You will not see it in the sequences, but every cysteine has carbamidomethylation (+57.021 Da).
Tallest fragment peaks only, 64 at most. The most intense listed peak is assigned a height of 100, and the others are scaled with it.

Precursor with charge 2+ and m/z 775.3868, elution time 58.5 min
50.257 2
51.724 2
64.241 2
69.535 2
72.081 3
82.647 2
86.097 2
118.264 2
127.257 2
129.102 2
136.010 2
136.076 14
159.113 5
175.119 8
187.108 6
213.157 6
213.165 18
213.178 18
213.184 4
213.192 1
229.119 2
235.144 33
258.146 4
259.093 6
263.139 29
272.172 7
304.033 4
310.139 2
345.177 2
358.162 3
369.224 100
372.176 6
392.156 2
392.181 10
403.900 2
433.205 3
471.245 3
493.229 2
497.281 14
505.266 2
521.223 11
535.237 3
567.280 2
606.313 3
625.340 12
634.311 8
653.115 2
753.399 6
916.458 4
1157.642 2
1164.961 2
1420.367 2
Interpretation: YVEELYQQQPPR (prob. 99%)
Monoisotopic mass: 1548.7573 Da; Precursor error: +1.2 ppm; Bonds covered: 10 of 11; Organism: Cryptococcus neoformans
Ions assigned: immonium V = 72.08; immonium L/I = 86.10; immonium Y = 136.08; y1 = 175.12; internal VE = 229.12; a2 = 235.14; internal EE = 259.09; b2 = 263.14; y2 = 272.17; internal VEE = 358.16; y3 = 369.22; internal EEL = 372.18; b3 = 392.18; internal VEEL = 471.25; a4 = 493.23; y4 = 497.28; b4 = 521.22; internal EELY = 535.24; a5 = 606.31; y5 = 625.34; b5 = 634.31; y6 = 753.40; y7 = 916.46

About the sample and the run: The biological source of the sample is Cryptococcus neoformans VNI. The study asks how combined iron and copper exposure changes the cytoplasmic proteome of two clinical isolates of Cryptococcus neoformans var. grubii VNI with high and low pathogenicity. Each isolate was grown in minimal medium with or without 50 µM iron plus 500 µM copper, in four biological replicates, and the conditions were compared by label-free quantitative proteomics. Conditions of this sample: strain: clinical isolate 2807 (VNI); material: cytoplasmic protein extract of yeast cells; medium: minimal medium. The peptides come from proteins digested with trypsin. Spectra were acquired on Q Exactive HF.